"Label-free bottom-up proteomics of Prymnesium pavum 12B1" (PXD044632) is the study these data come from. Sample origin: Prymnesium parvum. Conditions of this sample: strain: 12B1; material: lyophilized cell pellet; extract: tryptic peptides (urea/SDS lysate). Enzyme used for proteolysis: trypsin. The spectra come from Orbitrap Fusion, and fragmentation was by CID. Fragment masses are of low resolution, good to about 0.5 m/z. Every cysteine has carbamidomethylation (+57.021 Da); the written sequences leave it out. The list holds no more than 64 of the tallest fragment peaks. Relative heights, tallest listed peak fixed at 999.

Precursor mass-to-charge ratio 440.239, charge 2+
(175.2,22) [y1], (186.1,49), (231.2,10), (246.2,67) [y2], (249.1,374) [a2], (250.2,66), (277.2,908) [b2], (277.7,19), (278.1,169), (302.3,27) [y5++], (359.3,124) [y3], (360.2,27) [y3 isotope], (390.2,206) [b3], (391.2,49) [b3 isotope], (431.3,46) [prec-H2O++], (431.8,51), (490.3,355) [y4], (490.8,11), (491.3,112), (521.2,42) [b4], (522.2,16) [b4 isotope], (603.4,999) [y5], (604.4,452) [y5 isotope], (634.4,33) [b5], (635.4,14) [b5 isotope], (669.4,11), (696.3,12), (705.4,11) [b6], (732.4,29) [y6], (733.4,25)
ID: FEIMLAR, 99%
Theoretical neutral mass: 878.4684 Da
Share of listed intensity explained: 88%
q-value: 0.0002
Protein: Ribosomal protein L14e domain-containing protein (AB1Y20_003749, A0AB34J7U6)
Position in protein: 122-128
Taxon: Prymnesium parvum
Stretches of unproven order: none